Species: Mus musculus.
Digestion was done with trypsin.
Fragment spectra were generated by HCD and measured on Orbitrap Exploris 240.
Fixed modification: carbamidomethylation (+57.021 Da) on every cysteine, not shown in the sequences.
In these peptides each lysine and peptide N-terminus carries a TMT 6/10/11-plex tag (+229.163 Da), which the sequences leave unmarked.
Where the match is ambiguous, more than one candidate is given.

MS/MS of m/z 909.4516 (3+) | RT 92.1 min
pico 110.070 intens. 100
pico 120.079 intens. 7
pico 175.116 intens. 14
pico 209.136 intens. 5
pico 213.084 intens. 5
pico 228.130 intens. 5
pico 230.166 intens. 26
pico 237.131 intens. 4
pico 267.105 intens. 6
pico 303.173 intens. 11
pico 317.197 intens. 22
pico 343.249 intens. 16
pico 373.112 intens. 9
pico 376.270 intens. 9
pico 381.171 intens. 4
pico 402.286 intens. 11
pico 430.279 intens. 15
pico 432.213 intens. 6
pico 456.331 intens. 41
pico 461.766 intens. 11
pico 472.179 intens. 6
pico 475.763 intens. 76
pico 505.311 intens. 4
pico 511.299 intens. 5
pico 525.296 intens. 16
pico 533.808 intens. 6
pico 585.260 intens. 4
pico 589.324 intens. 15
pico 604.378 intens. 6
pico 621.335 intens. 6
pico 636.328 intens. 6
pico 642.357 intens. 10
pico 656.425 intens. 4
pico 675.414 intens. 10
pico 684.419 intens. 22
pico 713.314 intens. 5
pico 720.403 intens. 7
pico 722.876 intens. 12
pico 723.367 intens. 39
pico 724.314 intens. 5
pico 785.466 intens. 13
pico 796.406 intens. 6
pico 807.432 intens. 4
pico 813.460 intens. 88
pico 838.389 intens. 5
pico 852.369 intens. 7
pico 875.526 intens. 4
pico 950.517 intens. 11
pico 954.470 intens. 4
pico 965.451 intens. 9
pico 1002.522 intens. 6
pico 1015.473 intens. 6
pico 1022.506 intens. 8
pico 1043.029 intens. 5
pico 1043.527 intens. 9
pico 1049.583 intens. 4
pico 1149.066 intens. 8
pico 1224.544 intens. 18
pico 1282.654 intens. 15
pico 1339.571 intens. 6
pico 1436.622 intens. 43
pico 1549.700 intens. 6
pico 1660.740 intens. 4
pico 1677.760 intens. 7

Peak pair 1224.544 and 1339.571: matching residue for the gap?
The observed gap, 115.027, agrees with the residue mass of aspartate (D), 115.027.

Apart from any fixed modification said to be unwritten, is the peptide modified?
No, there is none to report.

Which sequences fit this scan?
LIPMEHVQLPDCVLQYEEQR [0.99]

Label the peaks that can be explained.
mz,ion
110.070,immonium H
813.460,b5
475.763,b6²⁺
1436.622,y11
456.331,b2
230.166,whole tag
684.419,b4
1224.544,y9
525.296,b7²⁺
343.249,b1
589.324,b8²⁺
175.116,y1
785.466,a5
303.173,y2
950.517,b6
373.112,internal PDC
965.451,y7
1677.760,y13
852.369,y6
1339.571,y10
267.105,internal EH
472.179,internal PDCV
1549.700,y12
432.213,y3
724.314,y5
213.084,internal PD
713.314,internal PDCVLQ
209.136,internal HV-CO
228.130,internal VQ
585.260,internal PDCVL
237.131,internal HV
1049.583,b7
1660.740,y13-NH3
656.425,a4
Likely co-fragmented peptide: SIPDGSEKGDFIALDLGGSSFR, charge 3, m/z 909.48; its peaks: b2 430.279, b4 642.357, y7 723.367, y8 838.389, y10 1022.506, y12 1282.654